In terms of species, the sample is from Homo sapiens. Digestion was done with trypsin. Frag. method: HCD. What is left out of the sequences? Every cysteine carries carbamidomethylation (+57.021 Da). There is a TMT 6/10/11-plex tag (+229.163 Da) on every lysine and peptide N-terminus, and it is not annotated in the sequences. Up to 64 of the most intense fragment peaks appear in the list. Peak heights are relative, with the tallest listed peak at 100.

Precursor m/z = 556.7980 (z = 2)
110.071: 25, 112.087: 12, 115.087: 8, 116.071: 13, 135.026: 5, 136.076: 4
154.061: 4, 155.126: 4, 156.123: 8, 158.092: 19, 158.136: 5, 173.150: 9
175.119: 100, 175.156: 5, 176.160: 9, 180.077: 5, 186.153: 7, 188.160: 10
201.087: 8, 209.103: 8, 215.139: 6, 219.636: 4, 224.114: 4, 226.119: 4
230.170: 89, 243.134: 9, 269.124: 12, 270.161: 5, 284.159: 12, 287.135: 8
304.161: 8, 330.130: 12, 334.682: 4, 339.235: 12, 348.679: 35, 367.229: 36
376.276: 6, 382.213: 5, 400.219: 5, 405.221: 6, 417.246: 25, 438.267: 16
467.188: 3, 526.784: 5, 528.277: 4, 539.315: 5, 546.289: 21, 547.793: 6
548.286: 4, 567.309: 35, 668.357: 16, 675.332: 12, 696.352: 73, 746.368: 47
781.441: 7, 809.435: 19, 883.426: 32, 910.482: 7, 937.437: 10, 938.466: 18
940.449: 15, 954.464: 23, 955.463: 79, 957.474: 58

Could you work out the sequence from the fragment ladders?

The uncharged mass of the precursor at m/z 556.7980 (2+) is 1111.581 Da.

y ladder from the C-terminus, baseline water + proton = 19.018:
y1 175.119: +156.101 = R
y2 304.161: +129.042 = E
y3 417.246: +113.085 = L/I
y4 546.289: +129.043 = E
y5 675.332: +129.043 = E
y6 746.368: +71.036 = A
Final y -> MH+: 366.22 = H with the terminal +229.16

With a proton (1.007) as the starting point, the b ladder from the N-terminus reads:
b1 367.229: +366.222 = H with the terminal +229.16
b2 438.267: +71.038 = A
b3 567.309: +129.042 = E
b4 696.352: +129.043 = E
b5 809.435: +113.083 = L/I
Spacing between the final b ion and MH+ minus water: 285.14 = a gap that fits E + R, or V + W (order open)

It matches HAEELER, which is 1111.582 Da by calculation. Note that the steps do not separate L from I.

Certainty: 0.99
Labelled peaks: 175.119: y1 | 304.161: y2 | 417.246: y3 | 546.289: y4 | 675.332: y5 | 746.368: y6 | 367.229: b1 | 438.267: b2 | 567.309: b3 | 696.352: b4 | 348.679: b4++ | 809.435: b5 | 405.221: b5++ | 158.092: y1-NH3 | 287.135: y2-NH3 | 400.219: y3-NH3 | 528.277: y4-H2O | 339.235: a1 | 539.315: a3 | 668.357: a4 | 781.441: a5 | 547.793: p-H2O++ | 548.286: p-NH3++ | 201.087: int(AE) | 215.139: int(EL-CO) | 243.134: int(EL) | 330.130: int(AEE) | 110.071: immonium H | 112.087: immonium R-NH3 | 230.170: tag ion